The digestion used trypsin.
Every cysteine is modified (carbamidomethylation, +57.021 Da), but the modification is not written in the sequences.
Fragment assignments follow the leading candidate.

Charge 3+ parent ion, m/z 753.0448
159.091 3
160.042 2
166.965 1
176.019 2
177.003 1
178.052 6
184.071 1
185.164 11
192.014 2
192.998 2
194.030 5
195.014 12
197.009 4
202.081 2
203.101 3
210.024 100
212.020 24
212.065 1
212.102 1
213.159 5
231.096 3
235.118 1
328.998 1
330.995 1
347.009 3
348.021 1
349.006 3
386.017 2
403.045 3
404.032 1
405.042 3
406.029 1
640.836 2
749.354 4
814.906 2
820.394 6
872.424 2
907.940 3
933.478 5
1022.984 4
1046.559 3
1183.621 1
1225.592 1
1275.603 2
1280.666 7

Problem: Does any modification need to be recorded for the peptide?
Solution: No, none.

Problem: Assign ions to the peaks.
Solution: y6 = 749.354, y7 +A = 820.394, y8 +I = 933.478, y9 +L = 1046.559, y10 +H = 1183.621, y11 +P = 1280.666, y11(2+) = 640.836, y14(2+) +GYQ = 814.906, y15(2+) +D = 872.424, y16(2+) +A = 907.940, y18(2+) +TE = 1022.984, b2 +LV = 213.159, a2 = 185.164

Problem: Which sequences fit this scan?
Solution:
1) LVTEADGYQPHLIAPEQGYR	0.99